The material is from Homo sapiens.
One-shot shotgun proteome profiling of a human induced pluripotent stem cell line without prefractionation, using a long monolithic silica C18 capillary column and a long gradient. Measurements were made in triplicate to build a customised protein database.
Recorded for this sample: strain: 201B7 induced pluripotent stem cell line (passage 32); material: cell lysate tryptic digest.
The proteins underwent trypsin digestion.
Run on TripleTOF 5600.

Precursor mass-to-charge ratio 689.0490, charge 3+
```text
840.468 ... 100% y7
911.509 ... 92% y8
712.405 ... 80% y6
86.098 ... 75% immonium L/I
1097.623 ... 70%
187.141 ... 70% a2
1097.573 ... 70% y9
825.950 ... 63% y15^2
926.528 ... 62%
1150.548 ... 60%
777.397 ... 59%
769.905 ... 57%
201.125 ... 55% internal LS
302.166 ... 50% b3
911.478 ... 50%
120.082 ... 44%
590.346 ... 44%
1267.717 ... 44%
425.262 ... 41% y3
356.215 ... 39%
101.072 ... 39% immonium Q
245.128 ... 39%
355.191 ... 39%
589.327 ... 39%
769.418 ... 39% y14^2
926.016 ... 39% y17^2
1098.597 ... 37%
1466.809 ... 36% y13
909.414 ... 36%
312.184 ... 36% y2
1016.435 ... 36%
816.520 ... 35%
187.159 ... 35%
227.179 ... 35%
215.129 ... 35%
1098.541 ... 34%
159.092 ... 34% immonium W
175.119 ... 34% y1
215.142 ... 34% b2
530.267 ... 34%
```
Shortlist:
#1 TLSLLAAQGLWAQTSVLHR: 0.99
PTMs: none; Molecular formula: C93H153N27O26; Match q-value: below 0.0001; Source protein: NACHT, LRR and PYD domains-containing protein 2 (NLRP2, Q9NX02); Organism: Homo sapiens; Observed mass: 2064.125 Da; Order taken from the database: T1-L2, A7-L10, T14-V16